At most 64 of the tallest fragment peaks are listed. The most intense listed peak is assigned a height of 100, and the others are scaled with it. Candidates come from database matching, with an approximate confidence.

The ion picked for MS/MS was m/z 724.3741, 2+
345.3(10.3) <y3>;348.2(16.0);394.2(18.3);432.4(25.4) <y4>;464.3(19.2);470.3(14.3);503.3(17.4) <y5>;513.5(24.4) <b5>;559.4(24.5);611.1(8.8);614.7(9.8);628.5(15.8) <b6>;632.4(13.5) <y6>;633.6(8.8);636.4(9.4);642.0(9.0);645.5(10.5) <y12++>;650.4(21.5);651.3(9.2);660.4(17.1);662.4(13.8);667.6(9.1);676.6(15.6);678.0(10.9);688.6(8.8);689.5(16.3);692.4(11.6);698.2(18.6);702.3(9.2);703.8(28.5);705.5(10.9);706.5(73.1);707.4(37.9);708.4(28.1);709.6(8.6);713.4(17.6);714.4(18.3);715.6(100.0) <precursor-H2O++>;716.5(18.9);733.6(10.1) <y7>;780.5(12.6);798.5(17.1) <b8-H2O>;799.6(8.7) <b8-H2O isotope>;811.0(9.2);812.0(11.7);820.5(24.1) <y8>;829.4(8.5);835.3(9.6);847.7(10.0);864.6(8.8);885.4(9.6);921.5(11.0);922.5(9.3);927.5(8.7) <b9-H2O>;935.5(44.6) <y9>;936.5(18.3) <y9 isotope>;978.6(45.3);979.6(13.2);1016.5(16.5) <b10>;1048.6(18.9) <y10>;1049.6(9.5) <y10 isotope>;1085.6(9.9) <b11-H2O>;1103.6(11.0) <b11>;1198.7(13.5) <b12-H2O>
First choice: ASQLLDSTEASLGR (confidence 99%)
Theoretical neutral mass: 1446.7314 Da | Error: +1.5 ppm | Intensity explained: 38% | Cleavages seen: 9 of 13 | Protein's organism: Equus caballus

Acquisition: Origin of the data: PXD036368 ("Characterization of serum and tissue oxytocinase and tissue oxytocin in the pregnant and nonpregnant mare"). The sample material stems from Equus caballus. Peptides were generated by digestion with trypsin. Spectrometer: Orbitrap Fusion. The fragment scans are low resolution (about ±0.5 m/z).